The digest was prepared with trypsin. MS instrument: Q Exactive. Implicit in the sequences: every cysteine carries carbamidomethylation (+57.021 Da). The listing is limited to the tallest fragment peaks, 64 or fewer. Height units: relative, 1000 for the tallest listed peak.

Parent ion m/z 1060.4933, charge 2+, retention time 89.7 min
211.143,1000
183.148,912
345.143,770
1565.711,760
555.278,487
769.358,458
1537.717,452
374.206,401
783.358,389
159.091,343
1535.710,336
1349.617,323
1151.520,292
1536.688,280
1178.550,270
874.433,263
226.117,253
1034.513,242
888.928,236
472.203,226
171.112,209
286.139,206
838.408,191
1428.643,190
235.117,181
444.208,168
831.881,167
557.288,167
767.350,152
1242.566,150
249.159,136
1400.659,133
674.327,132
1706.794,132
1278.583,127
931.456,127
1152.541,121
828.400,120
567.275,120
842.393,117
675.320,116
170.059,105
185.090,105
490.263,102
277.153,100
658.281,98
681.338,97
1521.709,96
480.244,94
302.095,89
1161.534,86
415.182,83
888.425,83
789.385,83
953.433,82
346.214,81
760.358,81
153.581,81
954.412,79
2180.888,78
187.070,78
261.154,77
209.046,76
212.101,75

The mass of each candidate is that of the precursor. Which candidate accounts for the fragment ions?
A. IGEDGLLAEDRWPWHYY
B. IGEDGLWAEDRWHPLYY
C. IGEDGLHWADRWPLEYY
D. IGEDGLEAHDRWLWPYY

IGEDGLWAEDRWHPLYY (B).

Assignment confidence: high, 99%
Annotation:
345.143,y2
555.278,y4
1034.513,y7
1278.583,y9
1349.617,y10
675.320,y10²⁺
1535.710,y11
171.112,b2
415.182,b4
472.203,b5
842.393,b8
1242.566,b11
1428.643,b12
1565.711,b13
783.358,b13²⁺
831.881,b14²⁺
888.425,b15²⁺
567.275,b6-H2O
953.433,b9-H2O
444.208,a5
1400.659,a12
1537.717,a13
286.139,internal-DGL
302.095,internal-GED
374.206,internal-PLY
480.244,internal-RWH
159.091,imm W